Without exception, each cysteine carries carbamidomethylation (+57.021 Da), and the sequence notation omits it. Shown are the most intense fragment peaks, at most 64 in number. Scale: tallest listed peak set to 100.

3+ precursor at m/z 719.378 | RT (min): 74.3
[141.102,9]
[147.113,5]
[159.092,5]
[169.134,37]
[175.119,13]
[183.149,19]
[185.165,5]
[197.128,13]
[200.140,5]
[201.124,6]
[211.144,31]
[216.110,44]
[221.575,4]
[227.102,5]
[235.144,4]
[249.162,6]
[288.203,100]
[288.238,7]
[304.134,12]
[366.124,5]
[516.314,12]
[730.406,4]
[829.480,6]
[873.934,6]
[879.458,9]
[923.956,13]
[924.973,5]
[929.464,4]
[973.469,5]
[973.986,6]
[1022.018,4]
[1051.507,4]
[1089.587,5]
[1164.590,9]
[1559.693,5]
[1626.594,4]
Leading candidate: LPVTCNPREPITFDLDIR, 0.99
Mods: only the fixed ones | Matched intensity: 63% | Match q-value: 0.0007 | Protein's organism: Bos taurus | Observed mass: 2155.112 Da
Labelled peaks:
[141.102,9] unassigned
[147.113,5] unassigned
[159.092,5] unassigned
[169.134,37] internal PV-CO
[175.119,13] y_1
[183.149,19] a_2
[185.165,5] unassigned
[197.128,13] internal PV
[200.140,5] unassigned
[201.124,6] internal VT
[211.144,31] b_2
[216.110,44] unassigned
[221.575,4] unassigned
[227.102,5] internal EP
[235.144,4] unassigned
[249.162,6] unassigned
[288.203,100] y_2
[288.238,7] unassigned
[304.134,12] unassigned
[366.124,5] unassigned
[516.314,12] y_4
[730.406,4] unassigned
[829.480,6] unassigned
[873.934,6] unassigned
[879.458,9] y_7
[923.956,13] y_15(2+)
[924.973,5] unassigned
[929.464,4] unassigned
[973.469,5] unassigned
[973.986,6] unassigned
[1022.018,4] y_17(2+)
[1051.507,4] unassigned
[1089.587,5] y_9
[1164.590,9] b_10
[1559.693,5] unassigned
[1626.594,4] unassigned

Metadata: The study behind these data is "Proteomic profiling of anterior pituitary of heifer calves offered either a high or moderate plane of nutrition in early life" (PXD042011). The sample material stems from Bos taurus. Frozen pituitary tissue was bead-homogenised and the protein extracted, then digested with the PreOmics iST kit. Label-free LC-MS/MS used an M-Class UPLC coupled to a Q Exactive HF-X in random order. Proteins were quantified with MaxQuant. Sample details: material: anterior pituitary; time: 21 weeks of age. Enzyme: trypsin. The data were collected using HCD fragmentation.